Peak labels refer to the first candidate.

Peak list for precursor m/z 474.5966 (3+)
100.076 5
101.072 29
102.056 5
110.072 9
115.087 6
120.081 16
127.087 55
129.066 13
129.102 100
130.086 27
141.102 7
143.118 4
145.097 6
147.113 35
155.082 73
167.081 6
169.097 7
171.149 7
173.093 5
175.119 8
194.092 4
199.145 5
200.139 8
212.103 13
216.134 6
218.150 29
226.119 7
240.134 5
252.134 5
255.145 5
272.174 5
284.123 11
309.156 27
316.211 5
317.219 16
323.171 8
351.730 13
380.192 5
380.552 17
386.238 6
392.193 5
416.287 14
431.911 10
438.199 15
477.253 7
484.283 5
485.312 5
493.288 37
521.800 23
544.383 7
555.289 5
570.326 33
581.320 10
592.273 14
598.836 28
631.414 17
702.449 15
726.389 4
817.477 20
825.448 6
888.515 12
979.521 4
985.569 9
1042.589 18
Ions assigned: y1 +K at 147.11, y2 +A at 218.15, y3 +V at 317.22, y4 +V at 416.29, y5 +K at 544.38, y6 +S at 631.41, y6^2 at 316.21, y7 +A at 702.45, y7^2 at 351.73, y8 +D at 817.48, y9 +A at 888.52, y10 +P at 985.57, y10^2 at 493.29, y11 +G at 1042.59, y11^2 at 521.80, y12^2 +P at 570.33, y13^2 +G at 598.84, y14^3 +P at 431.91, b2 +GA at 129.07, b3 +P at 226.12, b5 +GP at 380.19, y1-H2O at 129.10, y1-NH3 at 130.09, y2-H2O at 200.14, y10-H2O^2 at 484.28, a2 at 101.07, int. PG-CO at 127.09, int. AP-CO at 141.10, int. PG at 155.08, int. AP at 169.10, int. VV-CO at 171.15, int. VV at 199.15, int. GPG at 212.10, int. SK at 216.13, int. PGP at 252.13, int. PAD at 284.12, int. PGPG at 309.16, int. APGP at 323.17, int. ASKV at 386.24, int. PGPAD at 438.20
Peptide: GAPGPGPADASKVVAK (almost certain, 99%)
Modified residues: none; Theoretical neutral mass: 1420.7674 Da; Error: +0.4 ppm; Share of listed intensity explained: 83%; Bonds covered: 14 of 15; Protein match: Filamin-A (FLNA, P21333); Residues: 2548-2563; Organism: Homo sapiens; Precursor neutral mass: 1420.768 Da; Order not fixed by the main ion series: G1-A2

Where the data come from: Species: Homo sapiens. Fragmented using HCD.